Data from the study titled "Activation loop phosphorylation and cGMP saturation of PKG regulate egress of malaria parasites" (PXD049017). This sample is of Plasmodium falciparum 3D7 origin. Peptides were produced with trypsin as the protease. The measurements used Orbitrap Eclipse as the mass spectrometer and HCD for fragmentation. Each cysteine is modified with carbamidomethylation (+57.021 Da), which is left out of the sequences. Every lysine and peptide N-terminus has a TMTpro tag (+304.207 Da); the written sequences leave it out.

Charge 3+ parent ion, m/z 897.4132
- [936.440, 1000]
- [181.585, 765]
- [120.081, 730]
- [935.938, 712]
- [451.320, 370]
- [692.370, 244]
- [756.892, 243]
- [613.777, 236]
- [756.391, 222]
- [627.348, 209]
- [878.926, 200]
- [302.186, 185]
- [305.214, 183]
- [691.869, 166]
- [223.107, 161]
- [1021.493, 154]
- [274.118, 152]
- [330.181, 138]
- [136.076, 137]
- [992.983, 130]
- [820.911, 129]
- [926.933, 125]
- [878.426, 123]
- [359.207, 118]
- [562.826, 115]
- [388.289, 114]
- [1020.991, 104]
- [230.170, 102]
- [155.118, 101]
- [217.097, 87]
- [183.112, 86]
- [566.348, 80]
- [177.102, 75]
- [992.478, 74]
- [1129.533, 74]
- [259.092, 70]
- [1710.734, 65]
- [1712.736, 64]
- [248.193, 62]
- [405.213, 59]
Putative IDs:
1. KEEEEEEEDDLGFS[Phospho]LFG: 99%
Modified residues: phosphorylation on S14; Theoretical neutral mass: 2689.2181 Da; Cleavages seen: 10 of 16; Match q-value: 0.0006; Organism: Plasmodium falciparum; Precursor neutral mass: 2689.218 Da; Order not fixed by the main ion series: K1-E4, F13-L15, F16-G17
Ion assignments:
mz,ion
120.081,immonium F
223.107,y2
305.214,tag ion
405.213,y4-H3PO4
562.826,b4++
627.348,b5++
691.869,b6++
692.370,b6++ isotope
756.391,b7++
756.892,b7++ isotope
820.911,b8++
878.426,b9++
878.926,b9++ isotope
926.933,b10-H2O++
935.938,b10++
936.440,b10++ isotope
992.478,b11++
992.983,b11++ isotope
1020.991,b12++
1021.493,b12++ isotope